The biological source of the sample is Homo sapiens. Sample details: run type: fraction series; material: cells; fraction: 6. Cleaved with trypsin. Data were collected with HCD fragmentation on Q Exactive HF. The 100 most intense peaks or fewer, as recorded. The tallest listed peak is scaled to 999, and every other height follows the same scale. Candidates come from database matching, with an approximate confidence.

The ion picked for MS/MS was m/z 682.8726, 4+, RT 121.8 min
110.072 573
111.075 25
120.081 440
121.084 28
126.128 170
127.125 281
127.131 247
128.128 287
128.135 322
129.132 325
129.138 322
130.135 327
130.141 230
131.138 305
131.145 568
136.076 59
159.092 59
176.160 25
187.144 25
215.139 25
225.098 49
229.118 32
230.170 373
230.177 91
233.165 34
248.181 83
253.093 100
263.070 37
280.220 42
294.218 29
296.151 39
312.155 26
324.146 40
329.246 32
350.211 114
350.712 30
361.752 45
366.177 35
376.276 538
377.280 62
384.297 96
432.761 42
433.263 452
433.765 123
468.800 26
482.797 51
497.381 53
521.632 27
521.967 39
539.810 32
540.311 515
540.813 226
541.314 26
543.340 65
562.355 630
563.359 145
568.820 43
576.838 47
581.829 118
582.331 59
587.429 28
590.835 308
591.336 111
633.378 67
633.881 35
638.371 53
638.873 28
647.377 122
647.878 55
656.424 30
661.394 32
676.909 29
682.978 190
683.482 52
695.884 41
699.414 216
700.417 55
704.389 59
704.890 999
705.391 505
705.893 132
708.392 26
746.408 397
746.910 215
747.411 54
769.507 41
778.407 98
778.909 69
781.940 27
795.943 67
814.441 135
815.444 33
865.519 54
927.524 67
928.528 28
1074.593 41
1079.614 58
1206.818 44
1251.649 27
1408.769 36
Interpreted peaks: 110.072 is immonium H | 111.075 is immonium H iso1 | 120.081 is immonium F | 121.084 is immonium F iso1 | 126.128 is tag reporter | 127.125 is tag reporter | 127.131 is tag reporter | 128.128 is tag reporter | 128.135 is tag reporter | 129.132 is tag reporter | 129.138 is tag reporter | 130.135 is tag reporter | 130.141 is tag reporter | 131.138 is tag reporter | 131.145 is tag reporter | 136.076 is immonium Y | 159.092 is immonium W | 187.144 is int TL-CO | 215.139 is int TL | 225.098 is int DH-CO | 229.118 is int LD | 230.170 is tag ion | 253.093 is int DH | 263.070 is int DM[+15.9949] | 294.218 is b1^2 | 296.151 is int HW-CO | 324.146 is int HW | 350.211 is y3^2 | 350.712 is y3^2 iso1 | 366.177 is int LDH | 376.276 is y1 | 377.280 is y1 iso1 | 433.263 is b3^2 | 433.765 is b3^2 iso1 | 482.797 is b4^2 | 540.311 is b5^2 | 540.813 is b5^2 iso1 | 541.314 is b5^2 iso2 | 562.355 is y2 | 563.359 is y2 iso1 | 581.829 is b6-H2O^2 | 582.331 is b6-H2O^2 iso1 | 587.429 is b1 | 590.835 is b6^2 | 591.336 is b6^2 iso1 | 638.371 is b7-H2O^2 | 638.873 is b7-H2O^2 iso1 | 647.377 is b7^2 | 647.878 is b7^2 iso1 | 695.884 is b8-H2O^2 | 699.414 is y3 | 700.417 is y3 iso1 | 704.890 is b8^2 | 705.391 is b8^2 iso1 | 705.893 is b8^2 iso2 | 778.407 is b9^2 | 778.909 is b9^2 iso1 | 814.441 is y4 | 815.444 is y4 iso1 | 865.519 is b3 | 927.524 is y5 | 928.528 is y5 iso1 | 1074.593 is y6 | 1079.614 is b5 | 1408.769 is b8
Sequence: [+229.1629]-K[+229.1629]YDVDTLDM[+15.9949]VFLDHWK[+229.1629]
Estimated probability: 0.99
Chemical formula: C118[13C]12H197N24[15N]3O34S
Theoretical neutral mass: 2727.4551 Da
Error: +2.3 ppm
Explained intensity: 84%
Bond coverage: 14 of 15
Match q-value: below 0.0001
Protein match: Catechol O-methyltransferase (COMT, P21964)
Position in protein: 179-194